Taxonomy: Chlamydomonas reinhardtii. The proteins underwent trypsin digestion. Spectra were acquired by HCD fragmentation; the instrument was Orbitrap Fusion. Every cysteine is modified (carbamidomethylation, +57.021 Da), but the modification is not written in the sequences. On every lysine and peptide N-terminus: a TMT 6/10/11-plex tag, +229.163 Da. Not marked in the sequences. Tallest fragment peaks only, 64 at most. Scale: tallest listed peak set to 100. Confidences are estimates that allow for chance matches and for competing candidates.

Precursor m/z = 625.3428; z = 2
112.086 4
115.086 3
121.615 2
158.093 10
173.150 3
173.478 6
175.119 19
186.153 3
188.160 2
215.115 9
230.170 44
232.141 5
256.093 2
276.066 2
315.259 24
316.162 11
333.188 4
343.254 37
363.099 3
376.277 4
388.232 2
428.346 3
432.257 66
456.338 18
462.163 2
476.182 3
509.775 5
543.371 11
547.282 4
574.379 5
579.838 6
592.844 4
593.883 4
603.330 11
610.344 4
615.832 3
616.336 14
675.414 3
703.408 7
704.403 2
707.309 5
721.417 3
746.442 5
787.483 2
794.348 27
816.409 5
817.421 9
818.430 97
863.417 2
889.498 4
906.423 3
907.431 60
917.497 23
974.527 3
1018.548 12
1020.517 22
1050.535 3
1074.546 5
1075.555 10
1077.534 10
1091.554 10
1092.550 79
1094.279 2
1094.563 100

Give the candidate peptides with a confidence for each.
ILSCDVTGR (0.99)

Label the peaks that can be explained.
112.086 -> Imm-R-NH3, 158.093 -> y1-NH3, 175.119 -> y1, 215.115 -> y2-NH3, 230.170 -> tag ion, 232.141 -> y2, 276.066 -> internal CD, 315.259 -> a1, 316.162 -> y3-NH3, 333.188 -> y3, 343.254 -> b1, 363.099 -> internal SCD, 428.346 -> a2, 432.257 -> y4, 456.338 -> b2, 462.163 -> internal SCDV, 476.182 -> internal LSCD, 543.371 -> b3, 547.282 -> y5, 616.336 -> precursor-H2O++, 703.408 -> b4, 707.309 -> y6, 794.348 -> y7, 818.430 -> b5, 889.498 -> a6, 907.431 -> y8, 917.497 -> b6, 1018.548 -> b7

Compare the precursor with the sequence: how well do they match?
The computed m/z is 625.3422; the error is therefore +0.9 ppm.

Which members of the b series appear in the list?
b1, b2, b3, b4, b5, b6 and b7.